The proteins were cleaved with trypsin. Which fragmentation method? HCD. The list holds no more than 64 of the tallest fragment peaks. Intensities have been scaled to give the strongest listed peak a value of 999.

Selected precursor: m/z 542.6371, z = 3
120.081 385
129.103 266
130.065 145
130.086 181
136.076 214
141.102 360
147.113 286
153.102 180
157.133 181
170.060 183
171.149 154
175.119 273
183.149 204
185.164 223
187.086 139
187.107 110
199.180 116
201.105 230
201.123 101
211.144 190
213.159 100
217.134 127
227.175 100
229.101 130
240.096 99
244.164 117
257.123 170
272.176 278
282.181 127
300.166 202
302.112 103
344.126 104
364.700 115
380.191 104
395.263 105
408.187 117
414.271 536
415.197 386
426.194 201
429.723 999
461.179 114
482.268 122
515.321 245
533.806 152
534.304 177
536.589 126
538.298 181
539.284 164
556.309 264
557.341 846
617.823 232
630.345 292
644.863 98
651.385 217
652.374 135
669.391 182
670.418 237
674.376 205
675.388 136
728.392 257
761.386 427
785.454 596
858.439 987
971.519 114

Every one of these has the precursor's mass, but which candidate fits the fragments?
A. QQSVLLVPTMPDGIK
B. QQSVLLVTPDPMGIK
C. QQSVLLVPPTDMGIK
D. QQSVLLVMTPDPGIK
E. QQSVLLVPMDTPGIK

Candidate E: QQSVLLVPMDTPGIK. Ion matches (b and y): 7 for A, 6 for B, 7 for C, 7 for D and 10 for E.

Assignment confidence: 99%
Fragment assignments: 129.103 (y1-H2O), 130.086 (y1-NH3), 147.113 (y1), 240.096 (b2-NH3), 257.123 (b2), 344.126 (internal-PMD), 414.271 (y4), 426.194 (b4-NH3), 429.723 (y8++), 515.321 (y5), 538.298 (b5-H2O), 539.284 (b5-NH3), 556.309 (b5), 630.345 (y6), 651.385 (b6-H2O), 669.391 (b6), 761.386 (y7), 858.439 (y8)